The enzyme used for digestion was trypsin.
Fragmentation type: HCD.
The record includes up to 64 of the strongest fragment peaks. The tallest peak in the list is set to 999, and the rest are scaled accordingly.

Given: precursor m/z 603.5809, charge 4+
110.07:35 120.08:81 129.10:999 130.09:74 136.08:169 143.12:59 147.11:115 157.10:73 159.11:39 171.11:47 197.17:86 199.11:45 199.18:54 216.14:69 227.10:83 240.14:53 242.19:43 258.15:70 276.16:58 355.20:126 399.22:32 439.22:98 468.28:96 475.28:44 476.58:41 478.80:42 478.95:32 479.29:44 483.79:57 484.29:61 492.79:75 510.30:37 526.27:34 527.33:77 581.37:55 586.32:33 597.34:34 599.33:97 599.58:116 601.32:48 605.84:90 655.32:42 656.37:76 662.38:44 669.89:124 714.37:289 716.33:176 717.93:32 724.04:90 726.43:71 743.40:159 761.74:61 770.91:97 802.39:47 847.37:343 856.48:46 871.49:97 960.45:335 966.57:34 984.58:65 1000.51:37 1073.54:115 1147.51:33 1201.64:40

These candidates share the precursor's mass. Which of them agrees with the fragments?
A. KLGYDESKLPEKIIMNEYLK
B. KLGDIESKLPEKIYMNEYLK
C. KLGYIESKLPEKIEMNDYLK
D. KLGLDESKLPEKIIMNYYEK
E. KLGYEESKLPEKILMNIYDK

Answer: D

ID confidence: 99%
Assignments: 147.11 y1 | 276.16 y2 | 439.22 y3 | 716.33 y5 | 847.37 y6 | 960.45 y7 | 1073.54 y8 | 1201.64 y9 | 601.32 y9++ | 714.37 y11++ | 476.58 y11+++ | 770.91 y12++ | 1000.51 y16++ | 724.04 y18+++ | 761.74 y19+++ | 242.19 b2 | 527.33 b5 | 656.37 b6 | 743.40 b7 | 871.49 b8 | 984.58 b9 | 492.79 b9++ | 605.84 b11++ | 669.89 b12++ | 726.43 b13++ | 129.10 y1-H2O | 130.09 y1-NH3 | 258.15 y2-H2O | 966.57 b9-H2O | 483.79 b9-H2O++ | 599.33 parent-NH3++++ | 143.12 int(LG-CO) | 171.11 int(LG) | 199.11 int(PE-CO) | 216.14 int(SK) | 227.10 int(PE) | 355.20 int(PEK) | 399.22 int(LGLD) | 468.28 int(KLPE) | 581.37 int(PEKII) | 136.08 Imm-Y | 484.29 b9-H2O++ isotope | 599.58 parent-NH3++++ isotope